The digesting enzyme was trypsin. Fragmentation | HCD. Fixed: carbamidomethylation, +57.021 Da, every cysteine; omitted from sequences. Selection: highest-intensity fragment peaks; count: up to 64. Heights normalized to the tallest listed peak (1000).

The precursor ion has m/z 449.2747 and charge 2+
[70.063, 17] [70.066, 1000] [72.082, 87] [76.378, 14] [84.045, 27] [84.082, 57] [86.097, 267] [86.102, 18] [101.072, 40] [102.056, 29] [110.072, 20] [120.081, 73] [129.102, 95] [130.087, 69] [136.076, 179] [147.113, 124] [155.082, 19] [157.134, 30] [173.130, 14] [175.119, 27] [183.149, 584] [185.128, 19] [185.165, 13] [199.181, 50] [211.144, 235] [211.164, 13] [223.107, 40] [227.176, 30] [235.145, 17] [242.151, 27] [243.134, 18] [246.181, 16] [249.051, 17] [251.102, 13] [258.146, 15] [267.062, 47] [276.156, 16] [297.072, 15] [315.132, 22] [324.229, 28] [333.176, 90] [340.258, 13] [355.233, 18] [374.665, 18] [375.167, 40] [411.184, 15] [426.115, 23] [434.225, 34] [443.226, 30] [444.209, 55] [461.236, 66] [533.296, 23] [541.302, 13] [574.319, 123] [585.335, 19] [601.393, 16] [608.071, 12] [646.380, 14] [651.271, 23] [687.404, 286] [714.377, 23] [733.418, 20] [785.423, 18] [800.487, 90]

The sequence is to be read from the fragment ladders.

The 2+ precursor at m/z 449.2747 corresponds to a neutral mass of 896.535 Da.

y series read C-terminus first; origin at water plus a proton (19.018):
y1 147.113: +128.095 = K
y2 276.156: +129.043 = E
y3 333.176: +57.020 = G
y4 461.236: +128.060 = Q
y5 574.319: +113.083 = L/I
y6 687.404: +113.085 = L/I
y7 800.487: +113.083 = L/I
Beyond the last y ion, up to the whole peptide (MH+): 97.06 = P

b series, read from the N-terminus, beginning at a proton (1.007):
b2 211.144: +210.137 = a gap, perhaps L/I + P
b3 324.229: +113.085 = L/I

Match = PIILQGEK, mass (calc.) = 896.533 Da. Caveat: nothing in these steps tells L from I.

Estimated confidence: 99%
What each peak is: 70.07 = immonium P, 183.15 = a2, 687.40 = y6, 86.10 = immonium L/I, 211.14 = b2, 147.11 = y1, 574.32 = y5, 129.10 = y1-H2O, 800.49 = y7, 333.18 = y3, 130.09 = y1-NH3, 461.24 = y4, 84.08 = immonium K-NH3, 444.21 = y4-NH3, 199.18 = int. II-CO, 101.07 = immonium Q, 227.18 = int. II, 443.23 = y4-H2O, 102.06 = immonium E, 324.23 = b3, 84.05 = immonium E-H2O, 242.15 = int. LQ, 315.13 = int. QGE, 355.23 = int. ILQ, 276.16 = y2, 258.15 = y2-H2O, 340.26 = int. IIL